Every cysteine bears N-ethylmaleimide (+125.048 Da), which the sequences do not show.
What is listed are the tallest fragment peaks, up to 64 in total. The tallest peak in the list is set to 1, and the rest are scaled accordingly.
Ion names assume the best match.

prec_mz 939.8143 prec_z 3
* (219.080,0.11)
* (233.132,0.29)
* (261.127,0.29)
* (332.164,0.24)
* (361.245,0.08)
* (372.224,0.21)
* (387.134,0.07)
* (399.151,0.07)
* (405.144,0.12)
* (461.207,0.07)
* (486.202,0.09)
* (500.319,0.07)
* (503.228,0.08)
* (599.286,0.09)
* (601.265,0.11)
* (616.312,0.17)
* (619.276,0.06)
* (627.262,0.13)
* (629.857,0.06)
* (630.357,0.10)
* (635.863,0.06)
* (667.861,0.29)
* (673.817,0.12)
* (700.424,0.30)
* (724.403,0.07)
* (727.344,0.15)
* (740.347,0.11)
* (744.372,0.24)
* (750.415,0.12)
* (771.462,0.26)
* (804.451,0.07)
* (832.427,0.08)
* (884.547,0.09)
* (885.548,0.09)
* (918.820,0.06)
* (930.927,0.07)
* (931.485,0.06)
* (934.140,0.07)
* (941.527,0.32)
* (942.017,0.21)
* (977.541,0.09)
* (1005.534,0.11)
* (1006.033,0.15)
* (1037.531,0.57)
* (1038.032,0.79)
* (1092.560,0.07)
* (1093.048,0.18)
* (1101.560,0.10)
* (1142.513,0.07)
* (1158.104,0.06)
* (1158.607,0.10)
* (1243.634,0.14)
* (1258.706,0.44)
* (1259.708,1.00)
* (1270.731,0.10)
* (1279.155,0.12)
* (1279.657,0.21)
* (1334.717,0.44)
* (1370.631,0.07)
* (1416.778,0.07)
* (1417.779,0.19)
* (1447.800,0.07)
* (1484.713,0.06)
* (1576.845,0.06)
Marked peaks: y(3) +PQK (372.224), y(4) +K (500.319), y(6) +SY (750.415), y(8) +NI (977.541), y(11) +PM[+15.9949]L (1334.717), y(11)^2 (667.861), y(12) +L (1447.800), y(12)^2 (724.403), y(13) +E (1576.845), y(16)^2 +GEV (931.485), y(18)^2 +PD (1037.531), y(19)^2 +Q (1101.560), y(20)^2 +L (1158.104), y(22)^2 +GN (1243.634), y(23)^2 +A (1279.155), b(2) +M[+15.9949]L (261.127), b(3) +A (332.164), b(5) +GN (503.228), b(6) +L (616.312), b(7) +Q (744.372), b(11) (1142.513), b(13) +VE (1370.631), y(11)-64^2 (635.863), y(18)-64^2 (1005.534), y(19)-18^2 (1092.560), y(19)-17^2 (1093.048), b(5)-17 (486.202), b(6)-17 (599.286), b(7)-17 (727.344), a(2) (233.132), prec-17^3 (934.140), internal-PDGE (399.151), internal-PDGEVE (627.262), y(18)-64^2 13C (1006.033), y(18)^2 13C (1038.032), y(20)^2 13C (1158.607), y(23)^2 13C (1279.657)
Match: M[+15.9949]LAGNLQPDGEVELPM[+15.9949]LNISYKPQK, 99%
PTMs: oxidation on M1 and oxidation on M16
Molecular formula: C123H201N31O40S2
Error: +4.3 ppm
Intensity explained: 58%
Protein: Protein Pixie (pix, Q9VSS1)
Protein's organism: Drosophila melanogaster
Measured neutral mass: 2816.421 Da

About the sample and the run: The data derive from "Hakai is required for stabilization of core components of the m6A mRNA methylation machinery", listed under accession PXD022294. Material from Drosophila melanogaster was analysed. Sample details: strain: S2R+; material: cells; silac mix: Hakai knockdown (heavy) vs lacZ control knockdown (light), forward. Digestion protease: trypsin. The fragmentation method was HCD, and the measurements were made on Q Exactive Plus.